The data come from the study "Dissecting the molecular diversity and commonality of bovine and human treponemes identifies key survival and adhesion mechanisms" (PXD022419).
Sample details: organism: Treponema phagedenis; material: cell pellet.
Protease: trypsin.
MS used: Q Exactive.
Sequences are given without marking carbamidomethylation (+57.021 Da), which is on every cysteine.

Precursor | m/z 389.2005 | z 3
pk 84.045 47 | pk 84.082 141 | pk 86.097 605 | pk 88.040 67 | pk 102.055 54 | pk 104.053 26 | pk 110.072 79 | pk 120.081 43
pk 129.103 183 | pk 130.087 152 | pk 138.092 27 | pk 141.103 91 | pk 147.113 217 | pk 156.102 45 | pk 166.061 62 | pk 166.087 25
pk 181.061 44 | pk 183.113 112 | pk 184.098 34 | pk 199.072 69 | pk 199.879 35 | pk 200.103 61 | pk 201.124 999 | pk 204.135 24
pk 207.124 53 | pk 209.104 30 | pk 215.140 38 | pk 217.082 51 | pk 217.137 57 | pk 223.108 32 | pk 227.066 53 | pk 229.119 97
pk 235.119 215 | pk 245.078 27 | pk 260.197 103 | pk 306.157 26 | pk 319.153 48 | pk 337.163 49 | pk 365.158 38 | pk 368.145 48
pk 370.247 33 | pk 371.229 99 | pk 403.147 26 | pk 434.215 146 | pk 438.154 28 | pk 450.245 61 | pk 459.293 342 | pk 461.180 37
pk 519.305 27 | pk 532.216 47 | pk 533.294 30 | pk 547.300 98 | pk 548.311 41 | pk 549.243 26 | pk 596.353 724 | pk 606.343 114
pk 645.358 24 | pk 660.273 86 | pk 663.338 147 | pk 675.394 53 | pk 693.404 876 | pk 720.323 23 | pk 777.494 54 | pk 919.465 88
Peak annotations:
m/z 84.045: imm(E-18)
m/z 84.082: imm(K-17)
m/z 86.097: imm(L/I)
m/z 88.040: a1
m/z 102.055: imm(E)
m/z 110.072: imm(H)
m/z 129.103: y1-18
m/z 130.087: y1-17
m/z 147.113: y1
m/z 200.103: internal-AQ
m/z 201.124: a2
m/z 207.124: internal-PH-28
m/z 209.104: internal-HA
m/z 217.082: internal-ED-28
m/z 227.066: internal-ED-18
m/z 229.119: b2
m/z 235.119: internal-PH
m/z 245.078: internal-ED
m/z 260.197: y2
m/z 306.157: internal-PHA
m/z 337.163: internal-HAQ
m/z 370.247: y3-18
m/z 371.229: y3-17
m/z 434.215: internal-PHAQ
m/z 450.245: internal-HAQI
m/z 459.293: y4
m/z 547.300: internal-PHAQI
m/z 596.353: y5
m/z 693.404: y6
m/z 919.465: y8-18
Candidate: DLEDPHAQIK
How sure: confident, 99%
Runners-up: none found
Mods: none; Calculated mass: 1164.5775 Da; Error: +1.9 ppm; Matched intensity: 78%; Bonds covered: 6 of 9; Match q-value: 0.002; Observed mass: 1164.580 Da; Order not shown by the fragments: D1-L2, E3-D4, A7-Q8